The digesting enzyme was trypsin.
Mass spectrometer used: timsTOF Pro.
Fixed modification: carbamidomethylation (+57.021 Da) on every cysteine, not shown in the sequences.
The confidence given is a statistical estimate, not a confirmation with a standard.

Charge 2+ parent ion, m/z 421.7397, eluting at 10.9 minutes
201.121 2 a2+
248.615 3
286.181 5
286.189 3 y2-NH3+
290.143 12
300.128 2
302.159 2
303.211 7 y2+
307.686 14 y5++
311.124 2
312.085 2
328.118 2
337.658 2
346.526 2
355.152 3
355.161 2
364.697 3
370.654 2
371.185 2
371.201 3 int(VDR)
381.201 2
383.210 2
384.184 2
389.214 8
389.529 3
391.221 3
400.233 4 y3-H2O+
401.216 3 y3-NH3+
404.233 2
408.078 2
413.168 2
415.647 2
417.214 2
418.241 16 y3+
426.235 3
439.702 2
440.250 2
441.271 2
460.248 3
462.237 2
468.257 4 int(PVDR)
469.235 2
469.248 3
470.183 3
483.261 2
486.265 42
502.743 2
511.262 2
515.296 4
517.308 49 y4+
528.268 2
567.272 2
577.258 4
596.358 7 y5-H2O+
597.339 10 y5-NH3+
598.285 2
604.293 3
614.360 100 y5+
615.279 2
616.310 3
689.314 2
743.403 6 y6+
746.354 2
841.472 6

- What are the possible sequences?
  VEPVDRK, very high, 99%

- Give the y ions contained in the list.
  y2, y3, y4, y5 and y6.